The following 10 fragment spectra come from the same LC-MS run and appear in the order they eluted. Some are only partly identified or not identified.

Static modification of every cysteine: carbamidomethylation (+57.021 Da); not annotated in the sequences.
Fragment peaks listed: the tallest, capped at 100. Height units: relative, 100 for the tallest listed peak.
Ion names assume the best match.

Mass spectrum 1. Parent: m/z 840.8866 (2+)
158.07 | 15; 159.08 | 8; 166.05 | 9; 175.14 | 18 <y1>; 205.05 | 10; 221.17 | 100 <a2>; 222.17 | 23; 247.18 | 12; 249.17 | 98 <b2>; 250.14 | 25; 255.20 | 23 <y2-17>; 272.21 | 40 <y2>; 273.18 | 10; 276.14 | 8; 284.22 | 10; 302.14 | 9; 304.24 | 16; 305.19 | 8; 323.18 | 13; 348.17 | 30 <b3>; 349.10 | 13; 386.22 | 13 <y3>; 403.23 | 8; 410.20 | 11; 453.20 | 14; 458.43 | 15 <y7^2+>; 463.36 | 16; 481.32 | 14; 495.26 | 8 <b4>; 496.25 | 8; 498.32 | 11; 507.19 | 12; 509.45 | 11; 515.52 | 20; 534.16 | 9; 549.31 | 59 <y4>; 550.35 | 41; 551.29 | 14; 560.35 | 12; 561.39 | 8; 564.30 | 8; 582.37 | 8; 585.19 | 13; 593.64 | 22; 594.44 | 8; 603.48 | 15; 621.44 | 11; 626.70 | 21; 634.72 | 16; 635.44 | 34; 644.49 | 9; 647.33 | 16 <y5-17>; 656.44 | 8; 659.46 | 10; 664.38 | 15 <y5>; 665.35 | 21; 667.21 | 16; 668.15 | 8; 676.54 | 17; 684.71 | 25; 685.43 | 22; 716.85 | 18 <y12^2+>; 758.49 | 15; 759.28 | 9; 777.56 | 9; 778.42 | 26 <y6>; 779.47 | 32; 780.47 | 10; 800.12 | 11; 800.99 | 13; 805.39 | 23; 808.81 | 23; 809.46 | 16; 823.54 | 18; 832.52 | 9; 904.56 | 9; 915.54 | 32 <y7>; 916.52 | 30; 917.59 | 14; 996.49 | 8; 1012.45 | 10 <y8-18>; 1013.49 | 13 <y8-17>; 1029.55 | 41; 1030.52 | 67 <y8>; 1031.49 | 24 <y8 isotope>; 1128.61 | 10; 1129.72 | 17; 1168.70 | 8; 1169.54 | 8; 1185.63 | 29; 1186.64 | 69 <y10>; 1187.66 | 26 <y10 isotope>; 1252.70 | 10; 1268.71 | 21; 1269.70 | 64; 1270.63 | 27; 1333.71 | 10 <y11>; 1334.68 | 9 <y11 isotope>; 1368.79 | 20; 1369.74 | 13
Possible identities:
* TFVM(+15.99)GVN(+0.98)HNDYNPR, 0.50
* TFVM(+15.99)GVNHN(+0.98)DYNPR, 0.35
* anything else, 0.15
Too few site-determining ions to place the modification firmly.
Measured neutral mass: 1679.759 Da

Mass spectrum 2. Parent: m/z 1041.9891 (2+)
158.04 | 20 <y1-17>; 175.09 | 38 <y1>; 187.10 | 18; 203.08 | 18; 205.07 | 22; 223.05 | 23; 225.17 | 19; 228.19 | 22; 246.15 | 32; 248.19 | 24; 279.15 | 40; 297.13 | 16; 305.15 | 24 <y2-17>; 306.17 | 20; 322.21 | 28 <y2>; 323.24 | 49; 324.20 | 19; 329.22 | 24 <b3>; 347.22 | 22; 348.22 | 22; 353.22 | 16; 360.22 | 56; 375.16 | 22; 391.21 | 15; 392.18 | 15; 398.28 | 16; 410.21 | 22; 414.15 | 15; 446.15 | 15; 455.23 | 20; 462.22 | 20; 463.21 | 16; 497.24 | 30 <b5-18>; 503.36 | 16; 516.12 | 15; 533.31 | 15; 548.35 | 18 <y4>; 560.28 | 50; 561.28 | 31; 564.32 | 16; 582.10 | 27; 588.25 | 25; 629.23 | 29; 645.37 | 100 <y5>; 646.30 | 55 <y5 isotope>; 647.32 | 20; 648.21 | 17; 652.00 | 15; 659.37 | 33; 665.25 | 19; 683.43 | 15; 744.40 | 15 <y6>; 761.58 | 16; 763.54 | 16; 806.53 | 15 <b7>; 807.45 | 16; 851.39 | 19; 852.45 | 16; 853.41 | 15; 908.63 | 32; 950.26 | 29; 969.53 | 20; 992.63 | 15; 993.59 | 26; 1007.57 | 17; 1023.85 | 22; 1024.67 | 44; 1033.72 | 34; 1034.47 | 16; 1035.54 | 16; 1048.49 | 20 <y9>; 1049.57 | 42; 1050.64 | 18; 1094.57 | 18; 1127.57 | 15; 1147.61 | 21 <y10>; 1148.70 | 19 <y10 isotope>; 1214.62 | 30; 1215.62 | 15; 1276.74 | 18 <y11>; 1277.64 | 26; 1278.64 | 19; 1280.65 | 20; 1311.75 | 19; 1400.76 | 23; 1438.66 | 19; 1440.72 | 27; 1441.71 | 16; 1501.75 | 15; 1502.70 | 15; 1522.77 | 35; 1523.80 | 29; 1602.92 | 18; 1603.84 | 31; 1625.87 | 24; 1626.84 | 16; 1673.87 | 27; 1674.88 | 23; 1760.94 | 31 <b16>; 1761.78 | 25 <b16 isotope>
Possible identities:
* KAEEGQYEVGCSVPPEFR selected as M+1, 0.70
* KAEEGQ(+0.98)YEVGCSVPPEFR, 0.05
* anything else, 0.25
The 1 Da shift has two readings: isotope or deamidation.
Measured neutral mass: 2081.964 Da (M+1 peak)

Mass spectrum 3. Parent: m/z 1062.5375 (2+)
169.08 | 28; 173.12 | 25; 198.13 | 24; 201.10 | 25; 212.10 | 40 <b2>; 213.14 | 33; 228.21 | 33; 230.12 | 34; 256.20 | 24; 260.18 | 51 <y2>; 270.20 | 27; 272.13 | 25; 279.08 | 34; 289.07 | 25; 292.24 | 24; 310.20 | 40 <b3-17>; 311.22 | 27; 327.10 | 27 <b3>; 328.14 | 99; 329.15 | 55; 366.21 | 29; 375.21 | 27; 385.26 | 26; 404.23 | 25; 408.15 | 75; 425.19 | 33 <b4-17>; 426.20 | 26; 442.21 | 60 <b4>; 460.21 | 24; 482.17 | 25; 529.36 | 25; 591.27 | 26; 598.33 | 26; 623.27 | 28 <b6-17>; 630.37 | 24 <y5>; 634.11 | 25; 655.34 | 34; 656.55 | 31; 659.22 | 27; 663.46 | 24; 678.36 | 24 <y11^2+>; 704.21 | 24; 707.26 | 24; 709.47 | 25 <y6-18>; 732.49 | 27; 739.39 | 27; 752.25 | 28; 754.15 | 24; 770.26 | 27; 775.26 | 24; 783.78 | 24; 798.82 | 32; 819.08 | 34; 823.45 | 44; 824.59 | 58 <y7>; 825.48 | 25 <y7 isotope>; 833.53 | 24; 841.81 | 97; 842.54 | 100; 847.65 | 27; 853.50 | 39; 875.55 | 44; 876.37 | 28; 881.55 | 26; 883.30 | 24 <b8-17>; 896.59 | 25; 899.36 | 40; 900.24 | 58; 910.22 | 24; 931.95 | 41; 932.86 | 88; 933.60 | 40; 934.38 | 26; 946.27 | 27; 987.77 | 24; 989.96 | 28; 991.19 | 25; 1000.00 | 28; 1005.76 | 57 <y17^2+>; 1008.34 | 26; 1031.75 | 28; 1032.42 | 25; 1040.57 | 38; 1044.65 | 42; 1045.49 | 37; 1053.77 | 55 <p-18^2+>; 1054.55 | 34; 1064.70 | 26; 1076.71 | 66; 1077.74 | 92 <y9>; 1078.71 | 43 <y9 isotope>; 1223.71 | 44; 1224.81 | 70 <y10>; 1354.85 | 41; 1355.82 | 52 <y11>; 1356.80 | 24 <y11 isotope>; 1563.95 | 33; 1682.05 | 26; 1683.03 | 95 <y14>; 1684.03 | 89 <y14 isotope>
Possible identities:
* NPDDPTEMFPRPPQ(+0.98)QILK, 0.45
* NPDDPTEMFPRPPQQ(+0.98)ILK, 0.35
* anything else, 0.20
Too few site-determining ions to place the modification firmly.
Measured neutral mass: 2123.060 Da

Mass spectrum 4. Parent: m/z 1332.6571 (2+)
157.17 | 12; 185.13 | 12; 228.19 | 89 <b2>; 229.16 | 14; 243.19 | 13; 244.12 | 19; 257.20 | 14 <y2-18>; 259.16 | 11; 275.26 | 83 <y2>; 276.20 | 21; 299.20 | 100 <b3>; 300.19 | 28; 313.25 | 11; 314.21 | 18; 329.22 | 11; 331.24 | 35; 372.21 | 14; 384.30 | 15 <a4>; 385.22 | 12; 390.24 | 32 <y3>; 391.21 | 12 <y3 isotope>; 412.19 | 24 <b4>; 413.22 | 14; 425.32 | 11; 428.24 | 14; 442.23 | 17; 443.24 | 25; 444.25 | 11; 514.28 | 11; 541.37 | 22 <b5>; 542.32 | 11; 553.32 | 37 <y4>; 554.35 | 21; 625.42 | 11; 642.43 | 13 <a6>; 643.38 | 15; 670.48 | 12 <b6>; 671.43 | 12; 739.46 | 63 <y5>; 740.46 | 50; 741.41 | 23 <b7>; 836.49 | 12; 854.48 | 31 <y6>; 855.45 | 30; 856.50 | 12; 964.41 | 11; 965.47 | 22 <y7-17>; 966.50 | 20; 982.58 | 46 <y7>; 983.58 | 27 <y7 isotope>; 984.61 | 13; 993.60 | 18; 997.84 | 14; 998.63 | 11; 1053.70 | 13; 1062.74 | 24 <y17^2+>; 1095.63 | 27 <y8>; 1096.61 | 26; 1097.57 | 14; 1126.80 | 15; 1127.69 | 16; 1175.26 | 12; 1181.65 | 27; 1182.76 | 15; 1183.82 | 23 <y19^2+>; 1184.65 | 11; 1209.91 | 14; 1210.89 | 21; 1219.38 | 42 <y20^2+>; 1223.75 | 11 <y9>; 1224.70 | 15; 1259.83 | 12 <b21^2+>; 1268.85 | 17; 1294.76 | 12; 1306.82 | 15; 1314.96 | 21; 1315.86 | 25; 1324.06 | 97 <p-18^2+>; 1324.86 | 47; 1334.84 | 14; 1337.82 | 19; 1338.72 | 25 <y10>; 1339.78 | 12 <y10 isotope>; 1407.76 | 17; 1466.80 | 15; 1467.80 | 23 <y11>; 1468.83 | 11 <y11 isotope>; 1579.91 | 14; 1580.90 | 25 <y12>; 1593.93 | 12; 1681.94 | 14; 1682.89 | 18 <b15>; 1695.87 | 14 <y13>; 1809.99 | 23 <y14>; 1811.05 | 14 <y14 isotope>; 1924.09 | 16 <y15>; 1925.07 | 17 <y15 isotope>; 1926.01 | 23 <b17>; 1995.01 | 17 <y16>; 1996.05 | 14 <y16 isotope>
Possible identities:
* VQALEEANNDLEN(+0.98)KIQDWYDKK, 0.80
* VQALEEANNDLENKIQ(+0.98)DWYDKK, 0.05
* VQALEEANN(+0.98)DLENKIQDWYDKK, 0.05
Too few site-determining ions to place the modification firmly.
Measured neutral mass: 2663.300 Da

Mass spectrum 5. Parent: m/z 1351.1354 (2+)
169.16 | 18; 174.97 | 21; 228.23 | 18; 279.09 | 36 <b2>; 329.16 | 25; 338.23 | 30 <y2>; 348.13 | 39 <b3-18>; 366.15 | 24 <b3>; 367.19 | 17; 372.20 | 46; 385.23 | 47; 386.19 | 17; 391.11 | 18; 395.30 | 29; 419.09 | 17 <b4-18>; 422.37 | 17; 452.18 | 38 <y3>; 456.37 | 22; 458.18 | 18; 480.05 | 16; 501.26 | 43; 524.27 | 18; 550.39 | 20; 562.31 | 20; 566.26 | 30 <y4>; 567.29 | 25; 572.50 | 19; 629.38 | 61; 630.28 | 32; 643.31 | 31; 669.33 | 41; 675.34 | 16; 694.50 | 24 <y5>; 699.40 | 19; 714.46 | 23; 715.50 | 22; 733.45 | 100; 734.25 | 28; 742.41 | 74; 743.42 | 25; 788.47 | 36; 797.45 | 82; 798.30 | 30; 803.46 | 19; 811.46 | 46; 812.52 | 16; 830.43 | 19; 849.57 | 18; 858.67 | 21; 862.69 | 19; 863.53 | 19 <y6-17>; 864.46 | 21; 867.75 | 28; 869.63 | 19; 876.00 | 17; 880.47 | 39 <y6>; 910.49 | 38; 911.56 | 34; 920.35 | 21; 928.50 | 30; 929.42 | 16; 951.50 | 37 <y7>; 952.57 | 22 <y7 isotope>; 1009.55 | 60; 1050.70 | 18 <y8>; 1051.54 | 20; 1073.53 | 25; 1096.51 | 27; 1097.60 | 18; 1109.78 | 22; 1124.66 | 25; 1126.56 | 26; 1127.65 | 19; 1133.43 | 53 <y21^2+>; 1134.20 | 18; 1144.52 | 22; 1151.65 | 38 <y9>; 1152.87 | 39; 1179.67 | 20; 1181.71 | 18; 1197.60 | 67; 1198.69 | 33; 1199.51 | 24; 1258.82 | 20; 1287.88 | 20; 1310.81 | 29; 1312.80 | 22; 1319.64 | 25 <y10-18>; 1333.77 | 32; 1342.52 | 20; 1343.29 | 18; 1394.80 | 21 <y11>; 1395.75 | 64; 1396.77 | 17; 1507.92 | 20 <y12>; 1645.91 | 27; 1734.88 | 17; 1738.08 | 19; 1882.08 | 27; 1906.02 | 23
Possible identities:
* YDSAPATDGSGTALGWTVAWKNNYR, 0.90
Measured neutral mass: 2700.256 Da

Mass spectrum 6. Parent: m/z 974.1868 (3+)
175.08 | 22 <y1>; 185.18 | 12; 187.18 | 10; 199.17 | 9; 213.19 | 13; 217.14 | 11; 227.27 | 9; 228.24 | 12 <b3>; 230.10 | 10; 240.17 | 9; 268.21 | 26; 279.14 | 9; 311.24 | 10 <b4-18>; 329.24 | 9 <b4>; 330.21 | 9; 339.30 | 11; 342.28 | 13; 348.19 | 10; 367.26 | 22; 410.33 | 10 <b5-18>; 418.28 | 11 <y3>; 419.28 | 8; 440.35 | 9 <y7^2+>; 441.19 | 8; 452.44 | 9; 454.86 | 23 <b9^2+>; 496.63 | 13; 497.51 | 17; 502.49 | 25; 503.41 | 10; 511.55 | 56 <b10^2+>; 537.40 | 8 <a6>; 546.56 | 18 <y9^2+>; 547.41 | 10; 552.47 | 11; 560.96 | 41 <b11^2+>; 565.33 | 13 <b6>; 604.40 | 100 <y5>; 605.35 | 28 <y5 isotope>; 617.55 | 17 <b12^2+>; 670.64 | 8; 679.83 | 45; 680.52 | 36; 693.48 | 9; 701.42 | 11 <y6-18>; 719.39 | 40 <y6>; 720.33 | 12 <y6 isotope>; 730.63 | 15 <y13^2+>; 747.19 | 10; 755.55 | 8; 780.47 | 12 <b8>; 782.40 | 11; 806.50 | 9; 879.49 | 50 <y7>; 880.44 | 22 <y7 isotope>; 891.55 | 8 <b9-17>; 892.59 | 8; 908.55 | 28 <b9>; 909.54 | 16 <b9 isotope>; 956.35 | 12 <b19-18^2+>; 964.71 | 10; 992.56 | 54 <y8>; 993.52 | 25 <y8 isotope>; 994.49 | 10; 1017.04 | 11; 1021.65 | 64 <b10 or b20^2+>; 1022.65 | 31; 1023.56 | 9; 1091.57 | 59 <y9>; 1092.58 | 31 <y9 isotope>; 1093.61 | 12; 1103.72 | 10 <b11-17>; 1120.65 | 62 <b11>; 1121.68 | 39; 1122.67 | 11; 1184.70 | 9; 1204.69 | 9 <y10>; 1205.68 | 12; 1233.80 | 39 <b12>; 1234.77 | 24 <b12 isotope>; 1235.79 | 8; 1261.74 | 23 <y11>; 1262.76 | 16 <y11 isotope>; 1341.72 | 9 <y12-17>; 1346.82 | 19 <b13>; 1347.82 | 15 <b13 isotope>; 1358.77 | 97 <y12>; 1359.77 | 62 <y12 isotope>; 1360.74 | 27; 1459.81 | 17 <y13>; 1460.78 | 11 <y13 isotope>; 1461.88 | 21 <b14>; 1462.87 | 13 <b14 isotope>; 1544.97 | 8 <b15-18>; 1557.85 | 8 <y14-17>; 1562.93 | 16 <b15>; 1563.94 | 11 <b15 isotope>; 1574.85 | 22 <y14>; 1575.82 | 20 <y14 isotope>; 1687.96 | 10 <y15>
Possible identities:
* GVATVHNTQLVLLDTPGIVICN(+0.98)GEKDR, 0.95
Measured neutral mass: 2919.539 Da

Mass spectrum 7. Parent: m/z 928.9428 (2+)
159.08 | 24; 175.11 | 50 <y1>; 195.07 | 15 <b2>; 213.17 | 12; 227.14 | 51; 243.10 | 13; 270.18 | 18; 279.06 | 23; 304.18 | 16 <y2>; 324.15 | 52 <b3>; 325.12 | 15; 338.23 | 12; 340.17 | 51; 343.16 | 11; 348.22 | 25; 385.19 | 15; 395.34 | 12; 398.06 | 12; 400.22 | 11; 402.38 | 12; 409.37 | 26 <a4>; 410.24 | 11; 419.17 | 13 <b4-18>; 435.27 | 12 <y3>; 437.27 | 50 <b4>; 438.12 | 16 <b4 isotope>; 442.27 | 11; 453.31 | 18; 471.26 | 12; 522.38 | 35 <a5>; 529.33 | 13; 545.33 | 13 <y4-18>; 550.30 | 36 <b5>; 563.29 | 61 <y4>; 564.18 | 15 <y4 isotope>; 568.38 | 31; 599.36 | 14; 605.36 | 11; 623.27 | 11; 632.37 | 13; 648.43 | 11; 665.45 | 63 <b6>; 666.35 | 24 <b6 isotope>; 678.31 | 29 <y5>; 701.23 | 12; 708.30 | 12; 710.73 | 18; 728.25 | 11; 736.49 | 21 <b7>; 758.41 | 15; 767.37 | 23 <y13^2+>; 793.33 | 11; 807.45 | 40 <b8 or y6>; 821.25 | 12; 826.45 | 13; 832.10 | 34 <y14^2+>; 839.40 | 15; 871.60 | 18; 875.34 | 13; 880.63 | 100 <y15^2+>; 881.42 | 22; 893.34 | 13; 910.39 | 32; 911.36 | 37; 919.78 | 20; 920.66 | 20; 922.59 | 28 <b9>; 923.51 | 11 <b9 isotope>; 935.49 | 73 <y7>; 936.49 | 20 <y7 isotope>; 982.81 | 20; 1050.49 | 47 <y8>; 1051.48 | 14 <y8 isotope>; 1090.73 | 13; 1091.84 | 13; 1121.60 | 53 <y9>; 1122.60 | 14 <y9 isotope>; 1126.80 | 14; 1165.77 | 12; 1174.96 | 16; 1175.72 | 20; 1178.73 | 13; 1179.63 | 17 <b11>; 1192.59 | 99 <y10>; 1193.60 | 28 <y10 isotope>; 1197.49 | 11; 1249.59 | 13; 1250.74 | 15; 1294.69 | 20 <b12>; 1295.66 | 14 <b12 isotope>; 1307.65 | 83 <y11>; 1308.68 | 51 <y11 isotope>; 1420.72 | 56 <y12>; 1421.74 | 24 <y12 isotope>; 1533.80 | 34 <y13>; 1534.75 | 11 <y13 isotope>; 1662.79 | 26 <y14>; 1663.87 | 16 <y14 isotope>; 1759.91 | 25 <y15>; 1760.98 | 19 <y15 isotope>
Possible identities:
* PPELLDAADKEDQMER, 0.99
Measured neutral mass: 1855.871 Da

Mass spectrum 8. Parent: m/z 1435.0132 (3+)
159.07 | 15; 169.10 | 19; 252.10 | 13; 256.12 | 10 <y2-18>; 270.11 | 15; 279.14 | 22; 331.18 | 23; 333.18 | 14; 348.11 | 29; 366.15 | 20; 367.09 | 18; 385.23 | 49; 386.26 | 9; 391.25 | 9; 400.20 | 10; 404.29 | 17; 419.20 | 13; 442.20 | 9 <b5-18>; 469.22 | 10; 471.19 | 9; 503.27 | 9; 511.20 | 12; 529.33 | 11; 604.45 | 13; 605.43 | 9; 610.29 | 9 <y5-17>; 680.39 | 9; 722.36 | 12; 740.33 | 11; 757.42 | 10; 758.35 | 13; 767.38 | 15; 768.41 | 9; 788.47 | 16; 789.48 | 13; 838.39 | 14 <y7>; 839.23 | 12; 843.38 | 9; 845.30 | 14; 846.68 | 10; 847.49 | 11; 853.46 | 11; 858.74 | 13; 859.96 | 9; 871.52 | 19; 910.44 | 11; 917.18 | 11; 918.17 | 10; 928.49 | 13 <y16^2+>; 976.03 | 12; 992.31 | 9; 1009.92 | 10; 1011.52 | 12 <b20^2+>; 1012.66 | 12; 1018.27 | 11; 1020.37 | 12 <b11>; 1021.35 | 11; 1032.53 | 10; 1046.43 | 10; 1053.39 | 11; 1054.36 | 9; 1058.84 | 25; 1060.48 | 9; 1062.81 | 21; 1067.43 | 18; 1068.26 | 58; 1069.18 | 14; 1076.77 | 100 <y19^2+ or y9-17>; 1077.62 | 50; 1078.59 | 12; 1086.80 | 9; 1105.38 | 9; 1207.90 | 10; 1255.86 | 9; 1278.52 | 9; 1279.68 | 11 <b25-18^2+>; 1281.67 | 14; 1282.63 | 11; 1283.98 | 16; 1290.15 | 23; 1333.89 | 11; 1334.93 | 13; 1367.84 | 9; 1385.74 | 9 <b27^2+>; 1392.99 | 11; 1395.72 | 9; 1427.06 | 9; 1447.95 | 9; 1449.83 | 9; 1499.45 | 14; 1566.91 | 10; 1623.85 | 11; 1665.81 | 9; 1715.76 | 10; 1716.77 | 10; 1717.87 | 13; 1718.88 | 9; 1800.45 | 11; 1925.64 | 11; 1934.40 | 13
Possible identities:
* SGNNSGN(+0.98)GDDTANCDVDTLLQPLSEHGVLLNVRNPSEHVR selected as M+1, 0.35
* SGNNSGNGDDTANCDVDTLLQPLSEHGVLLNVRNPSEHVR selected as M+2, 0.05
* SGNNSGNGDDTAN(+0.98)CDVDTLLQPLSEHGVLLNVRNPSEHVR selected as M+1, 0.05
* anything else, 0.55
The 1 Da shift has two readings: isotope or deamidation.
Measured neutral mass: 4302.018 Da (M+1 peak)

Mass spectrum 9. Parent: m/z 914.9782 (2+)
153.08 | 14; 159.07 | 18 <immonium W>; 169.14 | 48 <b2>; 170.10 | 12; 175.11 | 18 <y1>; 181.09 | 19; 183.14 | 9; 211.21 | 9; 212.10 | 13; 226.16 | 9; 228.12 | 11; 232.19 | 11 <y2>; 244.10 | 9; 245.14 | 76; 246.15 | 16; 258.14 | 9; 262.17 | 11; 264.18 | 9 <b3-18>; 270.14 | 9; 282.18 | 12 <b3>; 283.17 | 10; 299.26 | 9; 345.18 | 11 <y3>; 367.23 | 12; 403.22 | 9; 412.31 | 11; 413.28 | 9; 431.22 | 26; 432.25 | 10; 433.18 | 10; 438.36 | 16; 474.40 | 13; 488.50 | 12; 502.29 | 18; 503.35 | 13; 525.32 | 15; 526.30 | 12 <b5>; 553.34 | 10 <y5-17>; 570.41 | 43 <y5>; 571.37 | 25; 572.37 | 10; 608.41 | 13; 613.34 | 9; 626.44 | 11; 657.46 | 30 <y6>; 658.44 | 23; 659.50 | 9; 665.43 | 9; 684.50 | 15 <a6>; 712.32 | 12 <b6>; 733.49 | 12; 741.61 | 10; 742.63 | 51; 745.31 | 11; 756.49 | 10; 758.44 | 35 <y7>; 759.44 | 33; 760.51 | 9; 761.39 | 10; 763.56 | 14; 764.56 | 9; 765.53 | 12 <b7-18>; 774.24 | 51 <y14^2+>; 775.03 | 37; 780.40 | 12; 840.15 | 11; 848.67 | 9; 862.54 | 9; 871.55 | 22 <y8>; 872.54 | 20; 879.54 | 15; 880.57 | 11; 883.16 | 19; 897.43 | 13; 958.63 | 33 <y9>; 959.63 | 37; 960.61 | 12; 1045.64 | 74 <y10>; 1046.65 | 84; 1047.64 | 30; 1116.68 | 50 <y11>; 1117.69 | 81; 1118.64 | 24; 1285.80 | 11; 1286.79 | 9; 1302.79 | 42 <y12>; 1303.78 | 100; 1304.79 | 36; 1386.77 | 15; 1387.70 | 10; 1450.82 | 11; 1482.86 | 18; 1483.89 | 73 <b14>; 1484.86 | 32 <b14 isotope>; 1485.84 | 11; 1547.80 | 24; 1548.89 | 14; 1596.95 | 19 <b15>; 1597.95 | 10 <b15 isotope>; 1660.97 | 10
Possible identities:
* APLPM(+15.99)WASSLTSPQLGR selected as M+1, 0.85
* anything else, 0.15
Measured neutral mass: 1827.942 Da (M+1 peak)

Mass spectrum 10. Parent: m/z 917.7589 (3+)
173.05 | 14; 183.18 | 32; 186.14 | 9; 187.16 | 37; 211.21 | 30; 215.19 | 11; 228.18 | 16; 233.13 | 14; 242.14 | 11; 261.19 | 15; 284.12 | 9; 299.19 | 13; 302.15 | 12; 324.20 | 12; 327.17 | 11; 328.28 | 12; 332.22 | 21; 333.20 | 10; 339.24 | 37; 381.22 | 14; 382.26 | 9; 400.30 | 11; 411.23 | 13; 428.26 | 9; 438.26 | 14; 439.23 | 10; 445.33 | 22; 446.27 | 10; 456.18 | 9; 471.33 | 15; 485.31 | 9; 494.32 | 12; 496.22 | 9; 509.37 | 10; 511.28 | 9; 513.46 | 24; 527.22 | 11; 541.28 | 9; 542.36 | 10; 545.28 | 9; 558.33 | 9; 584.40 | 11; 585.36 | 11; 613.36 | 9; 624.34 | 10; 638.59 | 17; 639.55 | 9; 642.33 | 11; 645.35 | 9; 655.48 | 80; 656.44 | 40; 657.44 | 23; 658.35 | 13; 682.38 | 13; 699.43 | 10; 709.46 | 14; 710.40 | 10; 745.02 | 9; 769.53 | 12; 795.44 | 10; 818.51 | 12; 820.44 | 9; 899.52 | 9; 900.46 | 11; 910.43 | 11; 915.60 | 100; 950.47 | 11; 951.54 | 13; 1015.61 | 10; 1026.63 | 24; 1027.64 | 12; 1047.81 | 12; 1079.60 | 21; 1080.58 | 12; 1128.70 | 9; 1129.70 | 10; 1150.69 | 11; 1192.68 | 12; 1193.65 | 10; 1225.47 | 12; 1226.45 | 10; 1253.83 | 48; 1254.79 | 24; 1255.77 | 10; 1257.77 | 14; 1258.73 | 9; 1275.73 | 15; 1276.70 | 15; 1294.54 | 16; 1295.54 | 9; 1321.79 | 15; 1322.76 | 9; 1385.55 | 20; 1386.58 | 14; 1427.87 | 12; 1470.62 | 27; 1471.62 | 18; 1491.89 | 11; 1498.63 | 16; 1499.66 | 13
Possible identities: no peptide assigned
Measured neutral mass: 2750.255 Da

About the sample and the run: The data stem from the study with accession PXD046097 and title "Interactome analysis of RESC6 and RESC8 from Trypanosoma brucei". Sampled organism(s): Trypanosoma brucei. The study asks how the organizer protein RESC14 shapes protein interactions within the RNA editing substrate binding complex in Trypanosoma brucei mitochondria. RESC6 and RESC8 were TurboID-tagged in a RESC14 RNAi background, biotinylated mitochondrial proteins were pulled down with streptavidin, and the parental 29-13 cells served as the negative control. The sample: strain: procyclic form 29-13; material: mitochondrial extract; extract: streptavidin pulldown of biotinylated proteins; genotype: RESC8-TurboID, RESC14 RNAi. The protease used was trypsin. Mass spectrometer: Orbitrap Fusion Lumos. Fragmentation method: HCD. Fragments were measured at unit resolution, so match them within 0.5 m/z.